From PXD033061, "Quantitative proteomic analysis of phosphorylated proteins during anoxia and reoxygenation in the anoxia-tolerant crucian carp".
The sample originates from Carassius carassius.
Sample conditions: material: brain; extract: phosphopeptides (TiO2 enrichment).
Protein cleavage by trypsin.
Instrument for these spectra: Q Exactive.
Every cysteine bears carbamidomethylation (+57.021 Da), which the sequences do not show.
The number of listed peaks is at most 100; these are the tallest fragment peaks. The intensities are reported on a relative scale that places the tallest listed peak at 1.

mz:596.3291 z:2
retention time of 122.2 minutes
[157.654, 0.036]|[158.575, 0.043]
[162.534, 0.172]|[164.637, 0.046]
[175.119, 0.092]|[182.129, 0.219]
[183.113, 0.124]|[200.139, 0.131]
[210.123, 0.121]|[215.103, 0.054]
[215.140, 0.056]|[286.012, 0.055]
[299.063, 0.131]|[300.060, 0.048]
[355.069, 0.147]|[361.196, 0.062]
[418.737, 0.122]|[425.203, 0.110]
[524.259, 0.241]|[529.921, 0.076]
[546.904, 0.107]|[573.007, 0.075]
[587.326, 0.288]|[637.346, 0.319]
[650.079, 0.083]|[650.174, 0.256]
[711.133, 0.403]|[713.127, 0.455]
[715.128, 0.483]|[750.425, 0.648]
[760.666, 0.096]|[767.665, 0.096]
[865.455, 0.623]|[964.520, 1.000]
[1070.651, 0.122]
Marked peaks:
- 175.119: y1
- 200.139: a2
- 210.123: b2-18
- 215.103: int VD
- 361.196: y2
- 425.203: b4-17
- 524.259: y3
- 587.326: precursor-18^2+
- 637.346: y4
- 750.425: y5
- 865.455: y6
- 964.520: y7
Candidate: QVVDLLYWR [99%]
Monoisotopic mass: 1190.6448 Da; Precursor error: -1.0 ppm; Matched intensity: 52%; Neutral mass: 1190.644 Da